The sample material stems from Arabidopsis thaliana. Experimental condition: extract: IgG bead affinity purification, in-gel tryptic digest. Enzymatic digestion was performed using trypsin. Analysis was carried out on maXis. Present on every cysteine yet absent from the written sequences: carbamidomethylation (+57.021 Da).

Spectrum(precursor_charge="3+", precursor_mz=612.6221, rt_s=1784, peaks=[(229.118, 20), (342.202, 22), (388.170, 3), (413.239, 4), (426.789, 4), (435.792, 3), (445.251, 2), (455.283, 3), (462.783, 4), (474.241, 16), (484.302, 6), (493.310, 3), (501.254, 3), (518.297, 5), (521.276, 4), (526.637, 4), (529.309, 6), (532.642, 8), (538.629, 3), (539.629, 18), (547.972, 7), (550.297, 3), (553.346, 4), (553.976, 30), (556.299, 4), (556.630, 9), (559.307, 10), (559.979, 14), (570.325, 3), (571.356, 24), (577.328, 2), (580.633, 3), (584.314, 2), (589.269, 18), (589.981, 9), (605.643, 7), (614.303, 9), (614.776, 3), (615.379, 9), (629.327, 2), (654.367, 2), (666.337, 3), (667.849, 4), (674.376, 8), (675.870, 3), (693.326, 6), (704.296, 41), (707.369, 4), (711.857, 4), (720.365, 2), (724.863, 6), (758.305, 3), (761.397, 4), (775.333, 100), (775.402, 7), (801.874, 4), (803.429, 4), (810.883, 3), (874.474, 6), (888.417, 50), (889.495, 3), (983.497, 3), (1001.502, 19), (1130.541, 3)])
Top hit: ESGNDSEEVKLEEAATK [65%]; or other [35%]
Fragment annotation: 761.397 = y7 | 889.495 = y8 | 445.251 = y8++ | 559.307 = y10++ | 724.863 = y13++ | 550.297 = y10-H2O++ | 801.874 = y15-NH3++